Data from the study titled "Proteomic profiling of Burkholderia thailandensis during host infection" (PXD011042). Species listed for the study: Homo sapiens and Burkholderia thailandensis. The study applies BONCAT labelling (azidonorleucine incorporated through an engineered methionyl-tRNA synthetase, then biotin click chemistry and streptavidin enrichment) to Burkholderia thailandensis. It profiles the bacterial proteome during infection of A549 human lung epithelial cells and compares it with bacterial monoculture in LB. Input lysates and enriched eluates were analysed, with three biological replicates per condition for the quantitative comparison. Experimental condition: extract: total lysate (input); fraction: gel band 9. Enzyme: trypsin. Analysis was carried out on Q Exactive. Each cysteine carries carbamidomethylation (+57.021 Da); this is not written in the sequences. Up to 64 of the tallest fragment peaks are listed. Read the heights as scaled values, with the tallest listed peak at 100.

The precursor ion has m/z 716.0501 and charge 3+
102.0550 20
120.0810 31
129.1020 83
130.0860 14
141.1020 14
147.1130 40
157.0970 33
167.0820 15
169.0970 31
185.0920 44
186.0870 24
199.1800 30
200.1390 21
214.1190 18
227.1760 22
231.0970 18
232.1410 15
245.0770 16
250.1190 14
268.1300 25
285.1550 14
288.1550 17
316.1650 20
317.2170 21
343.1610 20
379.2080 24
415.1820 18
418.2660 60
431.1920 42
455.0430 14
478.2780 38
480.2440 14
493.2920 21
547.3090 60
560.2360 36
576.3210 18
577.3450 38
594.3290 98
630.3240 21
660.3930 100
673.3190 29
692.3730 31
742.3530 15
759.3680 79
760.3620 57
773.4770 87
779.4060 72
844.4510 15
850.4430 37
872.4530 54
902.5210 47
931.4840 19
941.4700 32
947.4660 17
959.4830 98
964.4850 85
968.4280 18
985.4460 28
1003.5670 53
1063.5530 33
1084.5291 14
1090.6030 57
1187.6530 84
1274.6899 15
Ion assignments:
102.06,imm E
120.08,imm F
129.10,y1-H2O
130.09,y1-NH3
141.10,AP-CO internal
147.11,y1
157.10,SP-CO internal
167.08,SP-H2O internal
169.10,AP internal
185.09,SP internal
199.18,LL-CO internal
200.14,b2
227.18,LL internal
231.10,TE internal
245.08,DE internal
316.17,PAF internal
317.22,y3
415.18,PSTE internal
418.27,y4
431.19,PAFD internal
480.24,b9++
547.31,y5
560.24,PAFDE internal
594.33,y11++
630.32,b6
660.39,y6
673.32,PAFDEL internal
759.37,b7
773.48,y7
844.45,a8
872.45,b8
902.52,y8
931.48,a9
941.47,b9-H2O
959.48,b9
1003.57,y9
1090.60,y10
1187.65,y11
1274.69,y12
Matches:
1. KAPAFDELSPSTELLETGIK - very high, 99%
Monoisotopic mass: 2145.1205 Da | Matched intensity: 69% | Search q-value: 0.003 | From protein: ATP synthase subunit beta 1 (atpD1, Q2STE9) | Protein's organism: Burkholderia thailandensis | Precursor neutral mass: 2145.128 Da | Termini: one end was not made by the enzyme